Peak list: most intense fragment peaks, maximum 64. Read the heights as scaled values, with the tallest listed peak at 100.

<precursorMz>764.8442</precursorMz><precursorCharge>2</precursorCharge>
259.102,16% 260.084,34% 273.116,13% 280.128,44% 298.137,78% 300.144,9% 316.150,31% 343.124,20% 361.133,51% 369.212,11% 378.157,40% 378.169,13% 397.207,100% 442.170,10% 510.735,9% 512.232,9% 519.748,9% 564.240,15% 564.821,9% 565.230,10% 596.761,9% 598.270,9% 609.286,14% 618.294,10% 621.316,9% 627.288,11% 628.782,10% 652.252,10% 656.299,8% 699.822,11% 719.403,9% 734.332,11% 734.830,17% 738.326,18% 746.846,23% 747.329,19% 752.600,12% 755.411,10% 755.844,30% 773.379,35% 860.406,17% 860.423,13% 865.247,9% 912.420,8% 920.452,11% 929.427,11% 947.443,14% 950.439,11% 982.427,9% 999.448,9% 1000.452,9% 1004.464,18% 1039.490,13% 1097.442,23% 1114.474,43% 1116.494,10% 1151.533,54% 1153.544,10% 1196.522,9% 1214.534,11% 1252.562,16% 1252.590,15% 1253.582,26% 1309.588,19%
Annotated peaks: y4 at 378.16 | y9 at 912.42 | y10 at 999.45 | y11 at 1114.47 | b3 at 316.15 | b7 at 773.38 | b8 at 860.41 | b9 at 947.44 | b10 at 1004.46 | b11 at 1151.53 | b12 at 1252.59 | y3-18 at 259.10 | y3-17 at 260.08 | y4-17 at 361.13 | y6-18 at 564.24 | y6-17 at 565.23 | y7-17 at 652.25 | y10-17 at 982.43 | y11-17 at 1097.44 | y12-17 at 1196.52 | y12-18^2 at 598.27 | b3-18 at 298.14 | b4-18 at 397.21 | b5-18 at 512.23 | b9-18 at 929.43 | parent-18^2 at 755.84 | y10 iso1 at 1000.45
Suggested sequence: [Acetyl]-ATTVDSRSSGFTGNS (0.99)
Theoretical neutral mass: 1527.6801 Da
Precursor mass error: -4.1 ppm
Backbone bonds with an ion: 10 of 14
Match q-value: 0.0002
Observed mass: 1527.674 Da

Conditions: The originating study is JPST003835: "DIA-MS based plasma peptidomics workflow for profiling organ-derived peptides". The specimen is from Mus musculus. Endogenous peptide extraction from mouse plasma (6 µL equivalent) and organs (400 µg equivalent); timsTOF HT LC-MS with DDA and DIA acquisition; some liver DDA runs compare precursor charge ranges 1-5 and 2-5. Conditions of this sample: material: kidney; extract: endogenous peptide extract. Digestion enzyme: none used. These spectra were measured on timsTOF HT.